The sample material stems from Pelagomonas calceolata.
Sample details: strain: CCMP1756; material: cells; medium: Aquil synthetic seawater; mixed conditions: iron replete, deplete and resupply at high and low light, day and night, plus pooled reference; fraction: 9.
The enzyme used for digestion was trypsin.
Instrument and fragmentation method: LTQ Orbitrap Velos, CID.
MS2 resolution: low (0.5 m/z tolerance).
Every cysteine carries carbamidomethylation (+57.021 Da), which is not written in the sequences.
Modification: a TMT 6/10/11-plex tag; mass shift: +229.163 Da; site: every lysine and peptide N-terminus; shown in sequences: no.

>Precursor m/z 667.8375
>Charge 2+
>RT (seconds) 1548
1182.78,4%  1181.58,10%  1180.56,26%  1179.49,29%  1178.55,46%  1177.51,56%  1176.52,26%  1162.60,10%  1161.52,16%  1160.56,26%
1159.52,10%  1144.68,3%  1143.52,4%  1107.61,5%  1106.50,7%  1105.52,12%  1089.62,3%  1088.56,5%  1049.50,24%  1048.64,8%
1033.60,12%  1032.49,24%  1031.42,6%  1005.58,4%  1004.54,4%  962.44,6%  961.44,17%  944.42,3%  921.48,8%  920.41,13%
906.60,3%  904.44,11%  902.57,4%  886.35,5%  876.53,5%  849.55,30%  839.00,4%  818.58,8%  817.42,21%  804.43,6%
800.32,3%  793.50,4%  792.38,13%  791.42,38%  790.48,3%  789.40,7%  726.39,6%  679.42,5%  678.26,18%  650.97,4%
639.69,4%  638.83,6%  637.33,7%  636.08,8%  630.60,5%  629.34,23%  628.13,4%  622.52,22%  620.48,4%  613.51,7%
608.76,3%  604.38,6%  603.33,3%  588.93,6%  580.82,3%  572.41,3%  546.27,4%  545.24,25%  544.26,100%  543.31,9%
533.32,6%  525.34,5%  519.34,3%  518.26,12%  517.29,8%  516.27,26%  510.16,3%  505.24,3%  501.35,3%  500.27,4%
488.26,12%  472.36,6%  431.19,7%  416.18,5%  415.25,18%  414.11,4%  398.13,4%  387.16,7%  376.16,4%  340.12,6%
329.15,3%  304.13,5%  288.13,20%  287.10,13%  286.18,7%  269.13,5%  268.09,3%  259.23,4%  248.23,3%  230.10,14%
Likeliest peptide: GQEICSGAQR
Estimated probability: 99%
Mods: only the fixed ones; Chemical formula: C50[13C]4H92N17[15N]O19S; Precursor error: -0.5 ppm; Intensity explained: 47%; Bonds covered: 9 of 9; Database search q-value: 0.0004
Fragment assignments: 431.19 is y4, 518.26 is y5 +S, 678.26 is y6 +C, 791.42 is y7 +I, 920.41 is y8 +E, 287.10 is b1 +G, 415.25 is b2 +Q, 544.26 is b3 +E, 817.42 is b5 +IC, 904.44 is b6 +S, 961.44 is b7 +G, 1032.49 is b8 +A, 1160.56 is b9 +Q, 286.18 is y2-NH3, 500.27 is y5-H2O, 1031.42 is y9-NH3, 398.13 is b2-NH3, 800.32 is b5-NH3, 886.35 is b6-H2O, 944.42 is b7-NH3, 1143.52 is b9-NH3, 259.23 is a1, 516.27 is a3, 629.34 is a4, 789.40 is a5, 1004.54 is a8, 416.18 is b2 iso1, 519.34 is y5 iso1, 545.24 is b3 iso1, 679.42 is y6 iso1, 792.38 is y7 iso1, 818.58 is b5 iso1, 921.48 is y8 iso1, 962.44 is b7 iso1, 1033.60 is b8 iso1, 1144.68 is b9-NH3 iso1, 1161.52 is b9 iso1